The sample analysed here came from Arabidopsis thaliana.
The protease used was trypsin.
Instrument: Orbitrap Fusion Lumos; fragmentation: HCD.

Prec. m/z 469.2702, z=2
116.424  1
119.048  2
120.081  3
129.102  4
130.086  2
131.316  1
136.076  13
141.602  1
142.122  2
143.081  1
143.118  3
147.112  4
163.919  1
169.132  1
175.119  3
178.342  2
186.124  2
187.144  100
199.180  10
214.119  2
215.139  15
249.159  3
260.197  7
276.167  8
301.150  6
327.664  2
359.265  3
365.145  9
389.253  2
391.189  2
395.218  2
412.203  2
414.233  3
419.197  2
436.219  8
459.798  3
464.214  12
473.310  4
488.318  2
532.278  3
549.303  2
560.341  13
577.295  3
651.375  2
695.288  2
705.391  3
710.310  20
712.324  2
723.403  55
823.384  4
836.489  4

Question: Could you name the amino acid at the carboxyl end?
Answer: Lysine (K).

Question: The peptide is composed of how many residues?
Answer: Length: 8 residues.

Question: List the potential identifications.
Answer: {"TLYSNVLK": 0.99}

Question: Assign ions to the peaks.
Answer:
147.112 y1
260.197 y2
359.265 y3
473.310 y4
560.341 y5
723.403 y6
836.489 y7
215.139 b2
129.102 y1-H2O
130.086 y1-NH3
705.391 y6-H2O
187.144 a2
186.124 int. NV-CO
214.119 int. NV
301.150 int. SNV
365.145 int. YSN
414.233 int. SNVL
464.214 int. YSNV
136.076 Imm-Y